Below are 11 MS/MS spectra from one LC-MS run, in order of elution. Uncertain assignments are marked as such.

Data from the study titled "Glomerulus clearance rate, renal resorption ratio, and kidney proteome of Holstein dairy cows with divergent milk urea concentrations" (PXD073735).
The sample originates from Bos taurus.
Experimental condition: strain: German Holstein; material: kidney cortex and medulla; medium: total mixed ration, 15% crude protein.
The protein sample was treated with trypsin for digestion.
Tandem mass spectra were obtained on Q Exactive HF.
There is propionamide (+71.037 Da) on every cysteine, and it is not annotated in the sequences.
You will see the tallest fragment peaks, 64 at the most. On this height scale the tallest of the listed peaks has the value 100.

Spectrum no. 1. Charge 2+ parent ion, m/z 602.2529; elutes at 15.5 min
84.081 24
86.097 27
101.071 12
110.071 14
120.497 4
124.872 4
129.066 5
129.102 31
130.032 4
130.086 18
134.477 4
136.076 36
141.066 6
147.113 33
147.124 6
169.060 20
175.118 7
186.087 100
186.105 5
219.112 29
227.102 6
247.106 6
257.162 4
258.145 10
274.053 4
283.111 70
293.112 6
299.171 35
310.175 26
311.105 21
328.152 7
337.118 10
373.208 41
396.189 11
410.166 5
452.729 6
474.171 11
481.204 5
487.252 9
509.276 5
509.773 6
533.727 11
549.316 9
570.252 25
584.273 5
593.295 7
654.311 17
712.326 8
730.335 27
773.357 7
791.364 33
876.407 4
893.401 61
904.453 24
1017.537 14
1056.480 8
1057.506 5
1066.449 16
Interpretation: M(ox)YYENNPEK
P(correct): 0.99
Runners-up: none
Annotated peaks: a2 (283.111) | y7 (893.401) | y3 (373.208) | imm(Y) (136.076) | y1 (147.113) | y1-H2O (129.102) | y6 (730.335) | p-CH4SO++ (570.252) | imm(K-NH3) (84.081) | b2 (311.105) | y1-NH3 (130.086) | b3 (474.171) | y2-H2O (258.145) | y4 (487.252) | y6-H2O (712.326) | b2-CH4SO (247.106) | y5-NH3 (584.273)

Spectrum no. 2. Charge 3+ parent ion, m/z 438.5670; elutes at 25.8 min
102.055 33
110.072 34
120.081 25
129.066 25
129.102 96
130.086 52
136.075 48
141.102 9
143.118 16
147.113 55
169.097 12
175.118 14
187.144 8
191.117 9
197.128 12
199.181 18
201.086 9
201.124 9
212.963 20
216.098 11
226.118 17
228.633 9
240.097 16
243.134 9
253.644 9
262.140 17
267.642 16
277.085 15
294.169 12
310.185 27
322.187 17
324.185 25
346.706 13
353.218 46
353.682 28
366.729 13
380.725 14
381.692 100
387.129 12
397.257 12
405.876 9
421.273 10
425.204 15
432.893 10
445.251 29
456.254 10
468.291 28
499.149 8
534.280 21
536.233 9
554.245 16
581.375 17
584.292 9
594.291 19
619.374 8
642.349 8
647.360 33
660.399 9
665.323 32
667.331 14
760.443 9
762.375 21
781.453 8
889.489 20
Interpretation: HRPE(me)LIEYDK
P(correct): 0.85
Runners-up: none
Annotated peaks: y1-H2O (129.102) | y1 (147.113) | y1-NH3 (130.086) | imm(Y) (136.075) | imm(H) (110.072) | imm(E) (102.055) | b5 (647.360) | b7++ (445.251) | b5++ (324.185) | b4 (534.280) | b7 (889.489) | y2 (262.140) | y4 (554.245) | b4++ (267.642) | y3 (425.204) | y5 (667.331) | b6++ (380.725) | b2 (294.169) | p-NH3+++ (432.893) | b9++ (584.292) | y4-H2O (536.233) | b6 (760.443)

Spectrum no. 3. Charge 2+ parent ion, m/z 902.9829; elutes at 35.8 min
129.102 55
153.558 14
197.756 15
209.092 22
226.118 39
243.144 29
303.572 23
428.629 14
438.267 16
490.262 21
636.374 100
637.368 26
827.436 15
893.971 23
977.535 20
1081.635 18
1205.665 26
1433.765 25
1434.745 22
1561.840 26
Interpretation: NKQDLDINNIPTYKK picked at isotope +1
P(correct): 0.90
Runners-up: none
Annotated peaks: y5 (636.374) | y1-H2O (129.102) | b2-NH3 (226.118) | b2 (243.144) | y10 (1205.665) | y13 (1561.840) | y12 (1433.765) | p-NH3++ (893.971) | y8 (977.535) | y3 (438.267) | b7 (827.436)

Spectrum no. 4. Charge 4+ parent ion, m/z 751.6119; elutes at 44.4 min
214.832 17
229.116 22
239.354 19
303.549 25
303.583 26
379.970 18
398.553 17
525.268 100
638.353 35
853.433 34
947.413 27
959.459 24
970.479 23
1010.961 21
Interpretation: EVEDYKNSVVSLKNEGDNENTISQYK picked at isotope +1
P(correct): 0.60
Runners-up: none
Annotated peaks: y4 (525.268) | y5 (638.353) | y7 (853.433) | b8-H2O (947.413) | b2 (229.116) | b18++ (1010.961)

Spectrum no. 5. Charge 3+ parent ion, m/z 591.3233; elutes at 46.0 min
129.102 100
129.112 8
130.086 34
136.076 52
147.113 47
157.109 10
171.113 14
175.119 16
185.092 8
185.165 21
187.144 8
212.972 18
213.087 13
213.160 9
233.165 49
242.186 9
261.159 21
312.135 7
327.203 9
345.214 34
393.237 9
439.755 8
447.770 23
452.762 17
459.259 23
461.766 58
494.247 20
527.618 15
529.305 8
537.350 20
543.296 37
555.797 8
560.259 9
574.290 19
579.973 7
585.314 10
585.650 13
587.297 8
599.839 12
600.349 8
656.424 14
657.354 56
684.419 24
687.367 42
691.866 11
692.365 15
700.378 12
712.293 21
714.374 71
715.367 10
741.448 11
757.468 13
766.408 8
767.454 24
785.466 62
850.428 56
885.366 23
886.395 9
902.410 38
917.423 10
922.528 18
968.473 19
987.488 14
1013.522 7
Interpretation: RPLGLFTHYIDNPTK
P(correct): 0.99
Runners-up: none
Annotated peaks: y1-H2O (129.102) | b12++ (714.374) | b7 (785.466) | b8++ (461.766) | b11++ (657.354) | y7 (850.428) | imm(Y) (136.076) | int LF-CO (233.165) | y1 (147.113) | y6 (687.367) | b9++ (543.296) | y1-NH3 (130.086) | y3 (345.214) | b7-H2O (767.454) | b6 (684.419) | y4 (459.259) | int LF (261.159) | y8++ (494.247) | b5 (537.350) | b8 (922.528) | b8-H2O++ (452.762) | b3-H2O++ (175.119) | int LG (171.113) | y8 (987.488) | a6 (656.424) | p-NH3+++ (585.650) | a7 (757.468) | b10++ (599.839) | p-H2O+++ (585.314) | y3-H2O (327.203) | b7++ (393.237) | a1 (129.112)

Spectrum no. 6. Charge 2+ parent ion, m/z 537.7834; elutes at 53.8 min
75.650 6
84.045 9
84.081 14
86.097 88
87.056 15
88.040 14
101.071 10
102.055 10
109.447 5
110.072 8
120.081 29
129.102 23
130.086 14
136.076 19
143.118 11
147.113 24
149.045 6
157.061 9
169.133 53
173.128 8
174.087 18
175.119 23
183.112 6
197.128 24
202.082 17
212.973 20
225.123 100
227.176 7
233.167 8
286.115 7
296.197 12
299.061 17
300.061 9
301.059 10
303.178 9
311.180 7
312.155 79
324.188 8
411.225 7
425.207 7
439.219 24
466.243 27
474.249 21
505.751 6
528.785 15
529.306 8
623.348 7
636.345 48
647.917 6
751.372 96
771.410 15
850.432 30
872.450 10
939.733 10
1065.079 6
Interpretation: (fo)-VPVDVAYQR
P(correct): 0.90
Runners-up: none
Annotated peaks: b2 (225.123) | y6 (751.372) | int PVD (312.155) | y5 (636.345) | y7 (850.432) | y3 (466.243) | a2 (197.128) | b4 (439.219) | y1 (175.119) | y8++ (474.249) | imm(Y) (136.076) | imm(D) (88.040) | a3 (296.197) | imm(Q) (101.071) | imm(Q-NH3) (84.045) | y2 (303.178) | b3 (324.188) | a4 (411.225)

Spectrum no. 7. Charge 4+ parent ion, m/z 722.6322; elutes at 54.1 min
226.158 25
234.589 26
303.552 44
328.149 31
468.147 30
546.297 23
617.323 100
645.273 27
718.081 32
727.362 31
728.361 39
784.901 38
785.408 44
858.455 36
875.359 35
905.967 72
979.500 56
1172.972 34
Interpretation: PKPINVRVTTM(ox)DAELEFAIQPNTTGK picked at isotope +1
P(correct): 0.60
Runners-up: none
Annotated peaks: y6 (617.323) | b16++ (905.967) | b17++ (979.500) | b14++ M+1 (785.408) | y7-NH3 (728.361) | b14++ (784.901) | y8 (858.455) | y7-H2O (727.362) | b2 (226.158)

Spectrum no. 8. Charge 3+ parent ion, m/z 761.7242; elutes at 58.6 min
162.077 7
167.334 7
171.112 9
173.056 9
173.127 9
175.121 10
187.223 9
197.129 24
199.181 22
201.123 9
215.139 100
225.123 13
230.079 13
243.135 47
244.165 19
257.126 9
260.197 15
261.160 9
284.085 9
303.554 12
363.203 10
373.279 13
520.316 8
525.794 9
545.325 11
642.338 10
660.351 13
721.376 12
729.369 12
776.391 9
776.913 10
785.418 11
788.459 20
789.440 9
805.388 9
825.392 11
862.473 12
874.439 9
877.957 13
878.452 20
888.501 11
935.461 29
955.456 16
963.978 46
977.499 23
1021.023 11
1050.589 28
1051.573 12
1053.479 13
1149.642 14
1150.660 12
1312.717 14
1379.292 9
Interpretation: EIIGN(deam)GEQQYVYVKDGDIIK picked at isotope +1
P(correct): 0.70
Runners-up: EIIGNGEQQ(deam)YVYVKDGDIIK picked at isotope +1, 0.10; EIIGNGEQ(deam)QYVYVKDGDIIK picked at isotope +1, 0.10
Annotated peaks under the best match: a2 (215.139) | b2 (243.135) | y17++ (963.978) | y16++ (935.461) | y9 (1050.589) | y15++ M+1 (878.452) | y7 (788.459) | b17++ (955.456) | y2 (260.197) | y11 (1312.717) | y10 (1149.642) | int GN(deam)G (230.079) | y15++ (877.957) | b2-H2O (225.123) | y6 (660.351) | y3 (373.279) | y5 (545.325) | y6-H2O (642.338) | y9++ (525.794) | int QQ (257.126) | y13-NH3++ (776.391) | int IG (171.112) | int GN(deam) (173.056)

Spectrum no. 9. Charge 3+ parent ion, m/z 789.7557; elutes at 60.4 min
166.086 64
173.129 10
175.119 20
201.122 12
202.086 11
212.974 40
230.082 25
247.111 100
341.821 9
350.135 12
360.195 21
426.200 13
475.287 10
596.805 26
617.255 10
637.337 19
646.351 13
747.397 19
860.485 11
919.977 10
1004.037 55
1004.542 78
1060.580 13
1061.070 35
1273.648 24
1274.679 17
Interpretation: VM(ox)LPANSFQGKVAFITGGGTGLGK picked at isotope +1
P(correct): 0.90
Runners-up: none
Annotated peaks: b2 (247.111) | y21++ M+1 (1004.542) | y21++ (1004.037) | b3 (360.195) | y9 (747.397) | y8 (646.351) | y22++ (1060.580) | y10 (860.485) | y5 (475.287)

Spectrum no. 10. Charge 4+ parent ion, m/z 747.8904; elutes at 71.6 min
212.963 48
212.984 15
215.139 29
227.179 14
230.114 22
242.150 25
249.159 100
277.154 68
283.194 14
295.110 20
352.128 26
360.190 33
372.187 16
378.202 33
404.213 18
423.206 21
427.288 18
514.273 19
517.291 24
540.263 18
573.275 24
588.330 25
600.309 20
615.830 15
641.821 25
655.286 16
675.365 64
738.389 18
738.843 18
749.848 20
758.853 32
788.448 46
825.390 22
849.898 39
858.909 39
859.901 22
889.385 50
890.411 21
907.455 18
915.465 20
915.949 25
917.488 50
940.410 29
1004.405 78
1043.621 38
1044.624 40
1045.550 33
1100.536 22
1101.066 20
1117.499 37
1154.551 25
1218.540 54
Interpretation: RLESNKPAGDVDM(ox)SLSLLQEISALQEK picked at isotope +1
P(correct): 0.90
Runners-up: none
Annotated peaks: y6 (675.365) | y8 (917.488) | y7 (788.448) | b16++ (858.909) | b16-H2O++ (849.898) | y9 (1045.550) | b14++ (758.853) | y5 (588.330) | b12++ (641.821) | y4 (517.291) | b20++ (1100.536) | b17++ (915.465) | b14-H2O++ (749.848) | b5 (600.309) | y9-H2O++ (514.273) | int LSLL (427.288) | y3 (404.213)

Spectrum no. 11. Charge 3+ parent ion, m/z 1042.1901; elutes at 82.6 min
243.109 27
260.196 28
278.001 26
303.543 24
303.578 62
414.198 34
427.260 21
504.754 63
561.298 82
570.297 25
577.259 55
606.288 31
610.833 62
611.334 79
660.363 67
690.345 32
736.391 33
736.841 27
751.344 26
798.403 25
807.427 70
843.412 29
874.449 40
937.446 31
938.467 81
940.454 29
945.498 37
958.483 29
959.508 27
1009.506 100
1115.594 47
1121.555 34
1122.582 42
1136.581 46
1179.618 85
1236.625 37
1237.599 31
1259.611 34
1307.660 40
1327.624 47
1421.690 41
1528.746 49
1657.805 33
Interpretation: ADLNYIGLDGNIGCLVNGAGLAMATM(ox)DIIK picked at isotope +1
P(correct): 0.90
Runners-up: none
Annotated peaks: y9 (1009.506) | y11 (1179.618) | y8 (938.467) | y7 (807.427) | b5 (577.259) | y10 (1122.582) | y13 (1307.660) | b4 (414.198) | b12 (1259.611) | y6 (736.391) | b6 (690.345) | b8-NH3 (843.412) | y2 (260.196) | int NGA (243.109)